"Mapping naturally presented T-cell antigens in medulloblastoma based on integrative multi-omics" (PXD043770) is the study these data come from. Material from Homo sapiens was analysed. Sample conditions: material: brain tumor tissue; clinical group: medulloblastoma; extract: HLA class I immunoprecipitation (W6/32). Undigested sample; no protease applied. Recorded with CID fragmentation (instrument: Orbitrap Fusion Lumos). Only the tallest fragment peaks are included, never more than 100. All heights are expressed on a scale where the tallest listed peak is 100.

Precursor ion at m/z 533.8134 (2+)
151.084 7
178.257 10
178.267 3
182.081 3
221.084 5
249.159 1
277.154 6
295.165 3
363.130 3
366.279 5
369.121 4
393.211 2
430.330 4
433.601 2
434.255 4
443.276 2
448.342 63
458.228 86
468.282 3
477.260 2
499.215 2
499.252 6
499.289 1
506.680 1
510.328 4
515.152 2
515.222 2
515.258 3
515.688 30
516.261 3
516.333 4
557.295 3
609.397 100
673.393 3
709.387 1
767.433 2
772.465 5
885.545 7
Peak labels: 182.081 -> y1 +Y | 295.165 -> y2 +L | 458.228 -> y3 +Y | 557.295 -> y4 +V | 767.433 -> y6 +PL | 510.328 -> b5 | 609.397 -> b6 +V | 772.465 -> b7 +Y | 885.545 -> b8 +L | 277.154 -> y2-H2O
Sequence: LVSPLVYLY
Estimated confidence: 99%
Modified residues: none | Chemical formula: C54H83N9O13 | Theoretical neutral mass: 1065.6110 Da | Matched intensity: 55% | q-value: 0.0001 | Source protein: Signal transducer and activator of transcription 3 (STAT3, P40763) | Position in protein: 666-674